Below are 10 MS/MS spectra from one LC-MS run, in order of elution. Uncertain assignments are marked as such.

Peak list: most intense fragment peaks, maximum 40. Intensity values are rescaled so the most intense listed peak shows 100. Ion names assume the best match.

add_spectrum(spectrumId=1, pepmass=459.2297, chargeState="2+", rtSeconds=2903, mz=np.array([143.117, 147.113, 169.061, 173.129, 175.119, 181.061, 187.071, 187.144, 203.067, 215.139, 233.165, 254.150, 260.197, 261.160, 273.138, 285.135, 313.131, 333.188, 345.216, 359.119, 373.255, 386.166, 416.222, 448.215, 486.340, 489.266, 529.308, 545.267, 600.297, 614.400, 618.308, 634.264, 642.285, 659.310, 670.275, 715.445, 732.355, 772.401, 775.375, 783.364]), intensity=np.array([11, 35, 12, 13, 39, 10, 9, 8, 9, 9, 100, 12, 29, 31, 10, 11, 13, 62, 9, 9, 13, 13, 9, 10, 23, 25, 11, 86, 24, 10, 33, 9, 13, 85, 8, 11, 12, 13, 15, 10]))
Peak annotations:
y1: 147.113
b2-H2O: 169.061
b2: 187.071
y2: 260.197
y4: 489.266
y5-H2O: 600.297
y5: 618.308
Best hit: EGLENDLK (very likely)
Formula: C38H64N10O16
Mass error: -5.8 ppm
Protein: Programmed cell death 6-interacting protein (Pdcd6ip, Q9QZA2)
Protein positions: 572-579

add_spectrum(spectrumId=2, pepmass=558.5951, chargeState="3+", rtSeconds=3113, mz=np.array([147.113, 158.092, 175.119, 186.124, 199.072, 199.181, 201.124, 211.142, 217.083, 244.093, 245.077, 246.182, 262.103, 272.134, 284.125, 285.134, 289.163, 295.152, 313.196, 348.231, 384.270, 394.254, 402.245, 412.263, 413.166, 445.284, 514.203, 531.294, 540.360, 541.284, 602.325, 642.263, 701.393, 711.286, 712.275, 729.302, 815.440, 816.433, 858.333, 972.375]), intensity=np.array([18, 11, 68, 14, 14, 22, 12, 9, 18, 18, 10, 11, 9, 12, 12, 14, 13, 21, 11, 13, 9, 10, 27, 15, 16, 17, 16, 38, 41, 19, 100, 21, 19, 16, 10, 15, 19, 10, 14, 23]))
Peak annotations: nothing assigned
Best hit: none found

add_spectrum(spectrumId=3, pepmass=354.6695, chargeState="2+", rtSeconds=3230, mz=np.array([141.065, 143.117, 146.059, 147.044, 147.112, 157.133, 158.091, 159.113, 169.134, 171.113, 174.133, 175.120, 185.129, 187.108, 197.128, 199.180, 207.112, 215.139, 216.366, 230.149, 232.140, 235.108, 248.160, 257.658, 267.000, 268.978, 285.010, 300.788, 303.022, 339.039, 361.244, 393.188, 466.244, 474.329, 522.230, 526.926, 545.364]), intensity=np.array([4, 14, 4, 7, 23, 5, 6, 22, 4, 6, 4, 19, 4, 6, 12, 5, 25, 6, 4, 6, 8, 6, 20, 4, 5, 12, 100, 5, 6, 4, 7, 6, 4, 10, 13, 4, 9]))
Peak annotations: nothing assigned
Best hit: no reliable match

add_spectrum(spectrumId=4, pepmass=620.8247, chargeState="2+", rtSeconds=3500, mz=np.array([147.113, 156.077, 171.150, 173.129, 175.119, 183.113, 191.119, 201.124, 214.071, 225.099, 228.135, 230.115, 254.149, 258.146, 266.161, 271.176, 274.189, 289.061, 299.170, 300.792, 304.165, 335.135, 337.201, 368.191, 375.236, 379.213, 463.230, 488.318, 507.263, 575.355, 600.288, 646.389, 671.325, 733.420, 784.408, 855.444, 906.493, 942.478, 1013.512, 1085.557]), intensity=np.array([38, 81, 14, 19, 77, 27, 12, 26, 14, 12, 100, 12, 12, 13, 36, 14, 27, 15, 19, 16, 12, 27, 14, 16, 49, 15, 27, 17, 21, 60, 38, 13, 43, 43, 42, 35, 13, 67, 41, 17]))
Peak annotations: nothing assigned
Best hit: unassigned

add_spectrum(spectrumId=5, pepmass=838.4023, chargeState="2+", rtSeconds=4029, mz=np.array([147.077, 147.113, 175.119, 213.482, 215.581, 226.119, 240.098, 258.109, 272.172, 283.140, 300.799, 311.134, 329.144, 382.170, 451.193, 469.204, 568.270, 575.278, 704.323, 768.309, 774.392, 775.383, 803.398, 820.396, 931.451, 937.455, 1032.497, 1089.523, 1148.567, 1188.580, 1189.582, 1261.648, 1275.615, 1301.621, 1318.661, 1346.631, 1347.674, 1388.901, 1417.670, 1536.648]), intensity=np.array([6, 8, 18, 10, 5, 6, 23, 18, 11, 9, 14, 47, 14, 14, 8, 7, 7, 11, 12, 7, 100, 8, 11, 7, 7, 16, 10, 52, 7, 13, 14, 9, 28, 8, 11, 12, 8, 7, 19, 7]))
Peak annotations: nothing assigned
Best hit: unknown

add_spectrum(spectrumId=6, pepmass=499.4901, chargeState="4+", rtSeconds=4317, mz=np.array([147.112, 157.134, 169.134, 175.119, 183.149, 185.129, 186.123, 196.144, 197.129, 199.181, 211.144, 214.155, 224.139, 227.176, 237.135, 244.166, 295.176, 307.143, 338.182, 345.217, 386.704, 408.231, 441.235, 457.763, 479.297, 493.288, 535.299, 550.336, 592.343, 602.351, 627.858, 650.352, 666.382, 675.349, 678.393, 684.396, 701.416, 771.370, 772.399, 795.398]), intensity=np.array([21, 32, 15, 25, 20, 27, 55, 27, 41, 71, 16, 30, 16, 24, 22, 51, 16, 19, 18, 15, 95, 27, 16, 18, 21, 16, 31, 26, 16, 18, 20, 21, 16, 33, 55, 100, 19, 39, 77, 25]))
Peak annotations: nothing assigned
Best hit: unknown

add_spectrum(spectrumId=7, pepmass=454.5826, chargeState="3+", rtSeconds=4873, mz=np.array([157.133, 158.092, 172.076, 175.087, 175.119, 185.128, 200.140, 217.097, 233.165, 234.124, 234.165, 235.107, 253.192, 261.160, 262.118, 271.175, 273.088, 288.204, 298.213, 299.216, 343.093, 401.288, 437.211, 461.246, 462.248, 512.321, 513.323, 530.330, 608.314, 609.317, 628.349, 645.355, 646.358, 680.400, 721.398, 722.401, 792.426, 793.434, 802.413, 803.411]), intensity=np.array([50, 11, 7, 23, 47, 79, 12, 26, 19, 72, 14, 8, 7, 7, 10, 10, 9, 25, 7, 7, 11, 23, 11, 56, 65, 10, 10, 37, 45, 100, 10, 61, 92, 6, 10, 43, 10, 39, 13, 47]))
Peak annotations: nothing assigned
Best hit: no peptide assigned

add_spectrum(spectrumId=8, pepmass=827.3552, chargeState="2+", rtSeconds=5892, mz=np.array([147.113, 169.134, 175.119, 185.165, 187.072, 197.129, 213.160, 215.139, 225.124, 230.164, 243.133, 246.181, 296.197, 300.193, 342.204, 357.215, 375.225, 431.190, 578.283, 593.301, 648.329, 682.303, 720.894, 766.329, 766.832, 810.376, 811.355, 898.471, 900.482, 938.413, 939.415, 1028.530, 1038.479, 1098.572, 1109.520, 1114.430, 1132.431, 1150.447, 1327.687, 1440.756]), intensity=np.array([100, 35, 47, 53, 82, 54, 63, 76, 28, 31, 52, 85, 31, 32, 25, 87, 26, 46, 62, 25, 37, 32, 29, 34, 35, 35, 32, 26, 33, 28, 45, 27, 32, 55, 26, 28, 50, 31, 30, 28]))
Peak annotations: nothing assigned
Best hit: no reliable match

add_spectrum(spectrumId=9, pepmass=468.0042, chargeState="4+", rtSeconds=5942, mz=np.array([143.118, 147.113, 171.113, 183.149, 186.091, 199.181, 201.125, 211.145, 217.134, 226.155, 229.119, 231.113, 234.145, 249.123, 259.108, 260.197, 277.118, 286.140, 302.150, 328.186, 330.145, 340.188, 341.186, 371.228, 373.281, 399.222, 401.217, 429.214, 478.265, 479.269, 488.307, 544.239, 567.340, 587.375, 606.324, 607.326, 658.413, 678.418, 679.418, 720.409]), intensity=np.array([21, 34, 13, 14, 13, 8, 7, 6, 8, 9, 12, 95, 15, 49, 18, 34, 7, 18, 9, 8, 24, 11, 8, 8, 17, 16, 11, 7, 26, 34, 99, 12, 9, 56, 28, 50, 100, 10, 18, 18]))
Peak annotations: nothing assigned
Best hit: not identified

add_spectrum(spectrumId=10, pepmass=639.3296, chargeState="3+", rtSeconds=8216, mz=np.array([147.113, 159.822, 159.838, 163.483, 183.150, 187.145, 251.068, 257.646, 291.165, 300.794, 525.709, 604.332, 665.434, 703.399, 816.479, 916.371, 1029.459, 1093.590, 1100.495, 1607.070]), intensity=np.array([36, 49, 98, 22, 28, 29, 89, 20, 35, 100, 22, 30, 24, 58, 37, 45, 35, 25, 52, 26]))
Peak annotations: nothing assigned
Best hit: unassigned

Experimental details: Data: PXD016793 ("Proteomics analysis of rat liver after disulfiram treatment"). This one is from Rattus norvegicus. The sample: strain: Sprague-Dawley; material: liver; treatment: disulfiram; dose: 100 mg/kg body weight; medium: standard diet; time: 12 weeks. Enzyme: trypsin. These are HCD spectra acquired on Q Exactive.